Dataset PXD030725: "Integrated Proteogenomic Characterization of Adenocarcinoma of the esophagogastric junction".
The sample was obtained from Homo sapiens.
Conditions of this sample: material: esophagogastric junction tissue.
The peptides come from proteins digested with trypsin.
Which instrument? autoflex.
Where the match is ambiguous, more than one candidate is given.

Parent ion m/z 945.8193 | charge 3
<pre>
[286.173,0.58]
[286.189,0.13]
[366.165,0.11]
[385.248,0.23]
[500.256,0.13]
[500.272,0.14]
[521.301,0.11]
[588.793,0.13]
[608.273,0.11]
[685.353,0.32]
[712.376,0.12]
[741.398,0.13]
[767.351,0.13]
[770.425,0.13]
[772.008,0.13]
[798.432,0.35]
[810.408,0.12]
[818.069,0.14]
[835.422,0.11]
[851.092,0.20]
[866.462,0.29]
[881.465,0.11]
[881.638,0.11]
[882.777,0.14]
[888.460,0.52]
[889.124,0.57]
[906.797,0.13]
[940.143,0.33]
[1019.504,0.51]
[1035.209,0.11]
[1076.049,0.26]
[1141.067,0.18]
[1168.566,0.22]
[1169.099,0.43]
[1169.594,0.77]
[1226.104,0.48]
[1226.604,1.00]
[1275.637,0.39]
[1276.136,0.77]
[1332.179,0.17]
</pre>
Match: TALVDGQIFC[Carbamidomethyl]LHGGLSPSIDTLDHIR
Estimated confidence: 0.90
Chemical formula: C124H199N35O39S; Calculated mass: 2834.4385 Da; Neutral mass: 2834.436 Da
Matched peaks:
  712.376 y13^2
  1019.504 y18^2
  1076.049 y19^2
  1226.104 y22^2
  1275.637 y23^2
  1332.179 y24^2
  888.460 y24^3
  286.173 b3
  385.248 b4
  500.272 b5
  685.353 b7
  798.432 b8
  835.422 b16^2
  940.143 parent-17^3
  1226.604 y22^2 M+1
  1276.136 y23^2 M+1